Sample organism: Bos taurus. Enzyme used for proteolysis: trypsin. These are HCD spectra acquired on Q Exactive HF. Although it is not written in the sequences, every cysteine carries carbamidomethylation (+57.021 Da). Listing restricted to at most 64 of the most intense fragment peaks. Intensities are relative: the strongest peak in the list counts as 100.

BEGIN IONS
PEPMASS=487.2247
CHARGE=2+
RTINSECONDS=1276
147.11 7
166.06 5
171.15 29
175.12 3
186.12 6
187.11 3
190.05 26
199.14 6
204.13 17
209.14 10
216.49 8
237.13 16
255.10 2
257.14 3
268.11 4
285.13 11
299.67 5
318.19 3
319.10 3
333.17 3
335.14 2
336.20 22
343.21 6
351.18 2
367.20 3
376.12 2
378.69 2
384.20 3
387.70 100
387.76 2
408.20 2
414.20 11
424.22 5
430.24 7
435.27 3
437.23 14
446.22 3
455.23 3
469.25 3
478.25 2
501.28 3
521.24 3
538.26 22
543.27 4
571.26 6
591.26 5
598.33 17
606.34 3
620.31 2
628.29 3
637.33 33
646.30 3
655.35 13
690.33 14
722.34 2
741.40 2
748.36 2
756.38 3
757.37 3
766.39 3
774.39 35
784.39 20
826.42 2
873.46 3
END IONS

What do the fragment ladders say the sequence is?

The neutral mass calculated from the precursor m/z 487.2247 and charge 2+ is 972.435 Da.

y series, reading in from the C-terminus, initial value water plus a proton (19.018):
y1 175.12: +156.10 = R
y3 343.21: +168.09 = a gap, perhaps A + P
y4 430.24: +87.03 = S
y5 501.28: +71.04 = A
y6 598.33: +97.05 = P
y7 655.35: +57.02 = G
y8 784.39: +129.04 = E
Last y -> MH+ (whole peptide): 189.05 = M(+15.99) with the terminal +42.01

b ladder, starting at 1.007 for a proton, read from the N-terminus:
b1 190.05: +189.04 = M(+15.99) with the terminal +42.01
b2 319.10: +129.05 = E
b3 376.12: +57.02 = G

Putting the steps together: [Acetyl]-M[Oxidation]EGPAS<168.09>R. This is not a full sequence.

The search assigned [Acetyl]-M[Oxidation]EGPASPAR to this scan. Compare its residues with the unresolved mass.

168.09 = PA (calculated 168.090)
Whole peptide: calculated 972.433 Da, measured 972.435.

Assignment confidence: very strong, 99%
Fragment annotation:
175.12: y1
343.21: y3
430.24: y4
501.28: y5
598.33: y6
299.67: y6 2+
655.35: y7
784.39: y8
190.05: b1
319.10: b2
376.12: b3
766.39: y8-H2O
255.10: b2-CH4SO
455.23: precursor-CH4SO 2+
424.22: internal PASPA